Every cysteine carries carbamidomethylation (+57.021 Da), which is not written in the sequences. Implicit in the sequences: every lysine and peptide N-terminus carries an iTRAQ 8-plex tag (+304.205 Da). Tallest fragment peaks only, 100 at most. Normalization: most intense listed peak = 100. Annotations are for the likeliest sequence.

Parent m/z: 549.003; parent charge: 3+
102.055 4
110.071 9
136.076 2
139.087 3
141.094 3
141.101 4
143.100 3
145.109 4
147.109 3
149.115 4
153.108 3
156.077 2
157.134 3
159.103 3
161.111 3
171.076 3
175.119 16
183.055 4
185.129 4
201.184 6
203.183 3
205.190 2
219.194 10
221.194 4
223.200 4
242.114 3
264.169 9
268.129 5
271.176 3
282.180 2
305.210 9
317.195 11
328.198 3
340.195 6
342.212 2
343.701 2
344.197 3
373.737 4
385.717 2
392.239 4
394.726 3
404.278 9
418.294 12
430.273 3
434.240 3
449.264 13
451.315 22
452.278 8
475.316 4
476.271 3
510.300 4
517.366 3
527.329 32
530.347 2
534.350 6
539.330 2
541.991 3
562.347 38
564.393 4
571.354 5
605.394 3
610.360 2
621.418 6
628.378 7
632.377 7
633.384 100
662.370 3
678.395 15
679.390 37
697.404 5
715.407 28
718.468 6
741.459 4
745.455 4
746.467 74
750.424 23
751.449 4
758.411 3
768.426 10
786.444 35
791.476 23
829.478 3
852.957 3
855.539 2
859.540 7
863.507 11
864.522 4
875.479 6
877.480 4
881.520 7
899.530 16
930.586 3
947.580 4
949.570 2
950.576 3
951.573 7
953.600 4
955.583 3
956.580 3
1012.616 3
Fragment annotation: 157.134 [int(LA-CO)]; 175.119 [y1]; 185.129 [int(LA)]; 264.169 [y5²⁺]; 282.180 [int(PAL)]; 305.210 [whole tag]; 342.212 [y3-NH3]; 392.239 [b1]; 430.273 [y4]; 449.264 [b2]; 510.300 [y5-NH3]; 527.329 [y5]; 534.350 [a3]; 562.347 [b3]; 605.394 [a4]; 610.360 [y6-H2O]; 628.378 [y6]; 633.384 [b4]; 697.404 [y7-H2O]; 715.407 [y7]; 746.467 [b5]; 768.426 [y8-H2O]; 786.444 [y8]; 859.540 [b6]; 881.520 [y9-H2O]; 899.530 [y9]; 930.586 [b7]; 1012.616 [y10]
Proposed sequence: SGLALLASTPALAR
Estimated confidence: 99%
Other candidates: none found
Formula: C66[13C]7H129N20[15N]O21 | Intensity explained: 52% | Bond coverage: 11 of 13 | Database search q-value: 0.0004 | Protein: Uncharacterized protein (PHATRDRAFT_48573, B7G7Q5) | Location: 444-457

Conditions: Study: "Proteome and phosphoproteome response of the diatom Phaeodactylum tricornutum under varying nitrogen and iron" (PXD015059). The sample was sourced from Phaeodactylum tricornutum. Conditions of this sample: material: cells. Proteins were proteolysed with trypsin. MS used: LTQ Orbitrap Velos.